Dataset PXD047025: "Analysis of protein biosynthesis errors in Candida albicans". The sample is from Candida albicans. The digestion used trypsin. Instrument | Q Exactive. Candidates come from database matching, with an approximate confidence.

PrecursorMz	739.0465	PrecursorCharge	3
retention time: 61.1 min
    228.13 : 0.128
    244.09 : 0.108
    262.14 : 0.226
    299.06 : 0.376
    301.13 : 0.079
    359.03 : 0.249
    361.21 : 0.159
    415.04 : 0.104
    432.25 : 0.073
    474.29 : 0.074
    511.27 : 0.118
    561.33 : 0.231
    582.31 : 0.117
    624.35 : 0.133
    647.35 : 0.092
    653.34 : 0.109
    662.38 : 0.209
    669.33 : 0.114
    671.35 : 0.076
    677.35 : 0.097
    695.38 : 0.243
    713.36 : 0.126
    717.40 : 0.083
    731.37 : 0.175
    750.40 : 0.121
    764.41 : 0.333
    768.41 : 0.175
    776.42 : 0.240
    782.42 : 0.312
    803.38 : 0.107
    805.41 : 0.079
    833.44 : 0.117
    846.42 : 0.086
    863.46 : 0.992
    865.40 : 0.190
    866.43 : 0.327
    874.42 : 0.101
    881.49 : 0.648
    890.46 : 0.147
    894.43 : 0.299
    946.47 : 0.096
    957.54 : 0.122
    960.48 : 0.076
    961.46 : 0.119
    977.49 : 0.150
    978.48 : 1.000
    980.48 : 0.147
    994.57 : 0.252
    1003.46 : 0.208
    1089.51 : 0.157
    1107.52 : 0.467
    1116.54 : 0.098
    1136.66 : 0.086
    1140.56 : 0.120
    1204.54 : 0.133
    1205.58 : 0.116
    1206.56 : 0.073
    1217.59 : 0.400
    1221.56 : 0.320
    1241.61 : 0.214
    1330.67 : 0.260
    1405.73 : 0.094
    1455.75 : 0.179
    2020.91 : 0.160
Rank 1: LPHYLASVLNEDSNTSLVDK
P(correct): 99%
Elemental formula: C97H155N25O34; Calculated mass: 2214.1168 Da; Backbone bonds with an ion: 15 of 19; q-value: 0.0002; Protein: Hsp70 nucleotide exchange factor FES1 (FES1, Q59NN8); Residues: 214-233; Protein's organism: Candida albicans; Precursor neutral mass: 2214.118 Da; Order not shown by the fragments: L1-Y4, D19-K20
Fragment ions:
    228.13 : 0.128 = int(LN)
    244.09 : 0.108 = int(NE)
    262.14 : 0.226 = y(2)
    299.06 : 0.376 = n/a
    301.13 : 0.079 = int(HY)
    359.03 : 0.249 = n/a
    361.21 : 0.159 = y(3)
    415.04 : 0.104 = n/a
    432.25 : 0.073 = n/a
    474.29 : 0.074 = y(4)
    511.27 : 0.118 = b(4)
    561.33 : 0.231 = y(5)
    582.31 : 0.117 = int(PHYLA)
    624.35 : 0.133 = b(5)
    647.35 : 0.092 = n/a
    653.34 : 0.109 = n/a
    662.38 : 0.209 = y(6)
    669.33 : 0.114 = int(PHYLAS)
    671.35 : 0.076 = n/a
    677.35 : 0.097 = n/a
    695.38 : 0.243 = b(6)
    713.36 : 0.126 = n/a
    717.40 : 0.083 = n/a
    731.37 : 0.175 = n/a
    750.40 : 0.121 = n/a
    764.41 : 0.333 = b(7)-H2O
    768.41 : 0.175 = n/a
    776.42 : 0.240 = y(7)
    782.42 : 0.312 = b(7)
    803.38 : 0.107 = n/a
    805.41 : 0.079 = n/a
    833.44 : 0.117 = n/a
    846.42 : 0.086 = y(8)-NH3
    863.46 : 0.992 = y(8)
    865.40 : 0.190 = n/a
    866.43 : 0.327 = n/a
    874.42 : 0.101 = n/a
    881.49 : 0.648 = b(8)
    890.46 : 0.147 = n/a
    894.43 : 0.299 = n/a
    946.47 : 0.096 = n/a
    957.54 : 0.122 = n/a
    960.48 : 0.076 = y(9)-H2O
    961.46 : 0.119 = y(9)-NH3
    977.49 : 0.150 = b(18) 2+
    978.48 : 1.000 = y(9)
    980.48 : 0.147 = n/a
    994.57 : 0.252 = b(9)
    1003.46 : 0.208 = n/a
    1089.51 : 0.157 = y(10)-H2O
    1107.52 : 0.467 = y(10)
    1116.54 : 0.098 = n/a
    1136.66 : 0.086 = n/a
    1140.56 : 0.120 = n/a
    1204.54 : 0.133 = y(11)-NH3
    1205.58 : 0.116 = n/a
    1206.56 : 0.073 = n/a
    1217.59 : 0.400 = n/a
    1221.56 : 0.320 = y(11)
    1241.61 : 0.214 = n/a
    1330.67 : 0.260 = n/a
    1405.73 : 0.094 = n/a
    1455.75 : 0.179 = n/a
    2020.91 : 0.160 = n/a